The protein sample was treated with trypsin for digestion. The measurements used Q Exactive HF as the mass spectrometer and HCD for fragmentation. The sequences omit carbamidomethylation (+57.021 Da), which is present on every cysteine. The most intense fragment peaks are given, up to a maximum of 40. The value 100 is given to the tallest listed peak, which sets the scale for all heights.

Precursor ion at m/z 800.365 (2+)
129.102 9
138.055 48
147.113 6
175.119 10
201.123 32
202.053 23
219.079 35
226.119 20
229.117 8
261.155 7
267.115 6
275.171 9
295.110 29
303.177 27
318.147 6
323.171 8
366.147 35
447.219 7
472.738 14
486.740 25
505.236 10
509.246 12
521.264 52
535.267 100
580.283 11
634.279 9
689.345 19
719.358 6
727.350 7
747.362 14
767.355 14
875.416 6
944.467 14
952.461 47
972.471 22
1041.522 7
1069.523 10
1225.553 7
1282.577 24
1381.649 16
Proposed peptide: AM(ox)VGGSEPQFAGYNR 99%
Theoretical neutral mass: 1598.7147 Da
Intensity explained: 23%
Precursor neutral mass: 1598.715 Da
Fragment matches: 175.119 = y1, 219.079 = b2, 318.147 = b3, 509.246 = y4, 580.283 = y5, 727.350 = y6, 952.461 = y8, 1225.553 = y11, 1282.577 = y12, 1381.649 = y13